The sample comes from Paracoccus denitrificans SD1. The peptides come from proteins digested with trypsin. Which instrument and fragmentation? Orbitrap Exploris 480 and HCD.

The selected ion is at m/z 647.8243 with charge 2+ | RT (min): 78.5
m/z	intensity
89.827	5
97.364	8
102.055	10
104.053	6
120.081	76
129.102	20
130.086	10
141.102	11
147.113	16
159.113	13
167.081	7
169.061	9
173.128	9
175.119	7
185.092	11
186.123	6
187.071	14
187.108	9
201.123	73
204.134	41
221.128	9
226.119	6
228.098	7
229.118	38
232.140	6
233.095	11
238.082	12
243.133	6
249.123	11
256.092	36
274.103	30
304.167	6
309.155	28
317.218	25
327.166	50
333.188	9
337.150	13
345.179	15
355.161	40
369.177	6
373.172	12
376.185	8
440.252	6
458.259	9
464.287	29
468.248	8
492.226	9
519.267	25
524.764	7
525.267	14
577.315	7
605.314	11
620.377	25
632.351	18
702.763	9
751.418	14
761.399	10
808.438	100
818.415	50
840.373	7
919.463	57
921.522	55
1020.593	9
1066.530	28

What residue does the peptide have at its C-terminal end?
R, that is, arginine.

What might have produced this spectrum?
DLFTGEIWTGR (confidence 99%)

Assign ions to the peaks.
y1 at 175.119, y2 at 232.140, y3 at 333.188, y4 at 519.267, y5 at 632.351, y6 at 761.399, y7 at 818.415, y8 at 919.463, y9 at 1066.530, b2 at 229.118, b3 at 376.185, y9-H2O^2 at 524.764, a2 at 201.123, E immonium at 102.055, F immonium at 120.081
Probable second peptide in the scan: EGSVLGMGVFIGK [z=2] - y1 at 147.113, b2 at 187.071, y2 at 204.134, b3 at 274.103, y3 at 317.218, b4 at 373.172, y4 at 464.287, y6 at 620.377, y7 at 751.418, y8 at 808.438, y9 at 921.522, y10 at 1020.593